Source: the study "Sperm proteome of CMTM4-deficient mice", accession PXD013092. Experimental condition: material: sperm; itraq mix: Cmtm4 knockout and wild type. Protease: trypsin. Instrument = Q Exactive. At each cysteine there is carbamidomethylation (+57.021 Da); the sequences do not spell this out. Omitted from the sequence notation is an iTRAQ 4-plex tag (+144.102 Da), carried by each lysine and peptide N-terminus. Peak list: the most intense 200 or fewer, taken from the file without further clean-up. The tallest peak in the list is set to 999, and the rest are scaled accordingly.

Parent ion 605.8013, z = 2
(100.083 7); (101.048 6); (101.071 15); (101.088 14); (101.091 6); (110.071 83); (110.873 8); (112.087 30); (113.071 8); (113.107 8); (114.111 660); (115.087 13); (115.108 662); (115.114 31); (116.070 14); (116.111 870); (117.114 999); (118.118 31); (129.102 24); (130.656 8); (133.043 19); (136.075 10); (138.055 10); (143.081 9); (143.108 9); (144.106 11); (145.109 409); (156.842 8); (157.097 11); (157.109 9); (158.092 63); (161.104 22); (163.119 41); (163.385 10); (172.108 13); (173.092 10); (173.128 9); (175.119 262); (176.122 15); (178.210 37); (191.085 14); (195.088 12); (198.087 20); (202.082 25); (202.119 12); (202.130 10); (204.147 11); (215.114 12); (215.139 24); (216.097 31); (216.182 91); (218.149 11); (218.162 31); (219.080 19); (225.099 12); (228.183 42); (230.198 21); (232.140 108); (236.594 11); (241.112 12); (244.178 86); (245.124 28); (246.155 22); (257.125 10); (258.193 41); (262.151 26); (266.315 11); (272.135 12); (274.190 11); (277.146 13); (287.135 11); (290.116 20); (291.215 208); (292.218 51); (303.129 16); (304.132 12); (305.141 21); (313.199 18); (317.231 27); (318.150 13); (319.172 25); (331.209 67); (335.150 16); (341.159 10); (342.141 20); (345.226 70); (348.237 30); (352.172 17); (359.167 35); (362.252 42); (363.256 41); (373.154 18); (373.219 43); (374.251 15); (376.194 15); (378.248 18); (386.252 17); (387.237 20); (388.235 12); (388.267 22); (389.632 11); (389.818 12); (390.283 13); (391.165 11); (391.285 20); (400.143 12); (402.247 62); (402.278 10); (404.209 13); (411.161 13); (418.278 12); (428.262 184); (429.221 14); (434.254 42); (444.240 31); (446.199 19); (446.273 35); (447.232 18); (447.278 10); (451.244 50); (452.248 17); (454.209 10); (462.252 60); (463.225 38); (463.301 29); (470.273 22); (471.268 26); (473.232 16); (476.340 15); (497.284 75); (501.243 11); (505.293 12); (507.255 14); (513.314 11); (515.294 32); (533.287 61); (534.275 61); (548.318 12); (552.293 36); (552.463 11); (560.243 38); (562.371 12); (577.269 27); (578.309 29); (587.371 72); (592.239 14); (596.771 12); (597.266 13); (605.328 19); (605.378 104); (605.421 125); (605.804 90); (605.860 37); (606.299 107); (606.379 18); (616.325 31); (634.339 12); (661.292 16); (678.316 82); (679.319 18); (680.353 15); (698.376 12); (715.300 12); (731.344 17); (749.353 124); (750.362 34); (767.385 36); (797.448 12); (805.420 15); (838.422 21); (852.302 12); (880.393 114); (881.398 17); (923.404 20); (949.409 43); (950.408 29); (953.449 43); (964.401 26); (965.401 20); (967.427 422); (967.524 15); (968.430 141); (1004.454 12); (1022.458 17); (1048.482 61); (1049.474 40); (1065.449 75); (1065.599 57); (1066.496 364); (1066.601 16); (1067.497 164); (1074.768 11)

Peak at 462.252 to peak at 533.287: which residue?
Taking the difference yields 71.035, in agreement with alanine (A), residue mass 71.037.

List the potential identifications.
VSMATNSNSR, probability 0.99

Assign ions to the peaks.
y1 = 175.119, y2 = 262.151, y3 = 376.194, y4 = 463.225, y5 = 577.269, y6 = 678.316, y7 = 749.353, y8 = 880.393, y9 = 967.427, b1 = 244.178, b2 = 331.209, b3 = 462.252, b4 = 533.287, b5 = 634.339, y1-H2O = 157.109, y1-NH3 = 158.092, y2-NH3 = 245.124, y3-NH3 = 359.167, y4-NH3 = 446.199, y5-NH3 = 560.243, y6-NH3 = 661.292, y9-H2O = 949.409, b2-H2O = 313.199, b3-H2O = 444.240, b5-H2O = 616.325, a1 = 216.182, a3 = 434.254, a4 = 505.293, p++ = 605.804, int(ATN) = 287.135, int(SMA) = 290.116, int(TNS) = 303.129, int(MAT) = 304.132, int(SMAT) = 391.165, R-NH3 immonium = 112.087, whole tag = 145.109, reporter = 114.111, reporter = 115.108, reporter = 115.114, reporter = 116.111, reporter = 117.114, reporter isotope = 118.118, y1 isotope = 176.122, y6 isotope = 679.319, y7 isotope = 750.362, y8 isotope = 881.398, y9-H2O isotope = 950.408, y9 isotope = 968.430

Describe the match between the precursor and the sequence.
The expected m/z is 605.8020, making the error -1.1 ppm.

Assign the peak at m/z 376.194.
For m/z 376.194, the assignment is y3: the last 3 residues (NSR), charge 1+.

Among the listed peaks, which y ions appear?
y1, y2, y3, y4, y5, y6, y7, y8 and y9.

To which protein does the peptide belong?
Protein FAM209 (Fam209, A2APA5), residues 135 to 144.